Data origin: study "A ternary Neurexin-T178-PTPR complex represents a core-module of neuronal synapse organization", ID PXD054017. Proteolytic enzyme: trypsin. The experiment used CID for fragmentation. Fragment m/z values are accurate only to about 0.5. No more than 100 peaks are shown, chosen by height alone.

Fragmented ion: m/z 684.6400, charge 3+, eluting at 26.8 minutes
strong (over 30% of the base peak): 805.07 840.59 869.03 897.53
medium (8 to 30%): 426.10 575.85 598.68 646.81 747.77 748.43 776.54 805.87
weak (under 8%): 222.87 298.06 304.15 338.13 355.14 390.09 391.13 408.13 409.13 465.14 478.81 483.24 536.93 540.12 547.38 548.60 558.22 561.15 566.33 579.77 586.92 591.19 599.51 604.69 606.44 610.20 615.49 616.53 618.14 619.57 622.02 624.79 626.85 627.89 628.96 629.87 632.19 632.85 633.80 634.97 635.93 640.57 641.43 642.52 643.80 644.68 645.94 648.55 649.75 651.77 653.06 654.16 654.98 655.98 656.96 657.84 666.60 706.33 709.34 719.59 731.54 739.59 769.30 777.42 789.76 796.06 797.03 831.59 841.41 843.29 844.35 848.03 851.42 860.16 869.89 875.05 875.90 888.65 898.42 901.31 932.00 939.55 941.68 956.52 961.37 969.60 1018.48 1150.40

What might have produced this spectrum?
GGGSGGAGGGSSLGHLHDSAEER
Probability: 0.99

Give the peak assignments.
304.15 → y2
355.14 → b6-H2O
426.10 → b7-H2O
483.24 → b8-H2O
575.85 → y10++
591.19 → y5
598.68 → y19+++
646.81 → y21+++
706.33 → y6
747.77 → y14++
776.54 → y15++
805.07 → y16++
840.59 → y17++
843.29 → y7
844.35 → y7 13C
869.03 → y18++
875.05 → b21++
897.53 → y19++

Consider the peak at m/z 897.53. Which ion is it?
m/z 897.53 is assigned as y19++, that is, the last 19 residues (GGAGGGSSLGHLHDSAEER), charge 2+.

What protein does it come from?
Potassium/sodium hyperpolarization-activated cyclic nucleotide-gated channel 4 (Hcn4, O70507, Mus musculus), residues 107 to 129 (other genes whose proteins hold it: 1).

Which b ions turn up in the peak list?
b21.

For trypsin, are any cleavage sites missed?
Missed sites: 0.